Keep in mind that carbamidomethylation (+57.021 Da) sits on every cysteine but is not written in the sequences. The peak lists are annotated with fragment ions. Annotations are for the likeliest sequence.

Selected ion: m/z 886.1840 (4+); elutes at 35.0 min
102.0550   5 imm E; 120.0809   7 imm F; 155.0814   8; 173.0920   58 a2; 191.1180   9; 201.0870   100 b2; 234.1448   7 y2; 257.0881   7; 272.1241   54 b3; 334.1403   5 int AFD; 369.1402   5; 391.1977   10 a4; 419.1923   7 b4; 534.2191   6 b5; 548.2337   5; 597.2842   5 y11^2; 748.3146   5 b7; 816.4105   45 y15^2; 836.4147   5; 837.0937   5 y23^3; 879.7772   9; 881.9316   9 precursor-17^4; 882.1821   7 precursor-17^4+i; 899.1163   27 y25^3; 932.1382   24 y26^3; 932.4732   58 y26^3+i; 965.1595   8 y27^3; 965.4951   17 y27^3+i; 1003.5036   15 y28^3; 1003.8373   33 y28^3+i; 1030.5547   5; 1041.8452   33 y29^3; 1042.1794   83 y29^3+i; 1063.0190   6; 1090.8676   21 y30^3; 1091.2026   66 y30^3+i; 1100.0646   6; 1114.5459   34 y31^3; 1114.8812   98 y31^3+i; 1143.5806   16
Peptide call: AEAFDDVVGETVGKTDYIPLLDVDEKTGNSESK
Reliability: 0.90
Formula: C153H241N37O59 | Mass error: +2.1 ppm | Intensity explained: 91% | Measured neutral mass: 3540.707 Da | Residues whose order the peaks leave open: A1-E2, G9-E10, T11-I18, P19-D22, V23-E31, S32-K33

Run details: Sample source (organism): Homo sapiens. Recorded for this sample: clinical group: histologically normal; time: fetal; material: ovary; extract: basic reversed-phase peptide fractionation; method: basic reversed-phase fractionation, LTQ Orbitrap Velos; fraction: 12. The technique used to fragment the peptides was HCD.